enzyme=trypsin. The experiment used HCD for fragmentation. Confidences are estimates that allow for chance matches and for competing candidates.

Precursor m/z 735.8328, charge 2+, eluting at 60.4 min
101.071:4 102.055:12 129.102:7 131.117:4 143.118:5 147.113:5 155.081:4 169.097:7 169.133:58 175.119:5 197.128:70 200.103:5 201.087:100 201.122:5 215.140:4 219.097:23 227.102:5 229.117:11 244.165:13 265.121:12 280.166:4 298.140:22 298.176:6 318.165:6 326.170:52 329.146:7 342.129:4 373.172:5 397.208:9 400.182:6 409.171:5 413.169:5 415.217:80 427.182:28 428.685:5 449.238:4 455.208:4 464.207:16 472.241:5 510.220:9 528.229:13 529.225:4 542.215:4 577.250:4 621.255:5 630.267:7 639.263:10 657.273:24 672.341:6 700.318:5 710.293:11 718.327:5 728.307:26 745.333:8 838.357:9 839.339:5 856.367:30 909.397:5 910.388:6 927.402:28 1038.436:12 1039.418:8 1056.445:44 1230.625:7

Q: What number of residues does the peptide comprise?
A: Residues: 14.

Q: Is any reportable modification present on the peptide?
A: Negative.

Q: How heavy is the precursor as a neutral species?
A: In daltons, 1469.651, from (m/z − 1.00728) × 2.

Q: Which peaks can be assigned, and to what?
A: {"219.10": "y2 +EA", "318.17": "y3 +V", "415.22": "y4 +P", "169.10": "b2 +PA", "298.14": "b3 +E", "427.18": "b4 +E", "528.23": "b5 +T", "657.27": "b6 +E", "728.31": "b7 +A", "856.37": "b8 +Q", "927.40": "b9 +A", "1056.45": "b10 +E", "201.09": "y2-H2O", "397.21": "y4-H2O", "409.17": "b4-H2O", "510.22": "b5-H2O", "639.26": "b6-H2O", "710.29": "b7-H2O", "838.36": "b8-H2O", "839.34": "b8-NH3", "909.40": "b9-H2O", "1038.44": "b10-H2O", "1039.42": "b10-NH3", "700.32": "a7", "169.13": "int(PV-CO)", "197.13": "int(PV)", "200.10": "int(AQ)", "201.12": "int(VE-CO)", "227.10": "int(EP)", "229.12": "int(VE)", "326.17": "int(EPV)", "329.15": "int(EAQ)", "400.18": "int(EAQA)", "101.07": "imm. Q", "102.06": "imm. E"}

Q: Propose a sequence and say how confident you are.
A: PAEETEAQAEPVEA, 99%

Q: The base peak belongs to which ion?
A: Ion: y2-H2O. m/z: 201.087. Corresponds to the last 2 residues (EA), charge 1+ after loss of water.

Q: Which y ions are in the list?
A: y2, y3 and y4.

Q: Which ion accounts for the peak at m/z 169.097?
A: Peak at m/z 169.097, assigned b2: the first 2 residues (PA), charge 1+.

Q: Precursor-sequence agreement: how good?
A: The theoretical m/z is 735.8334, which gives an error of -0.8 ppm.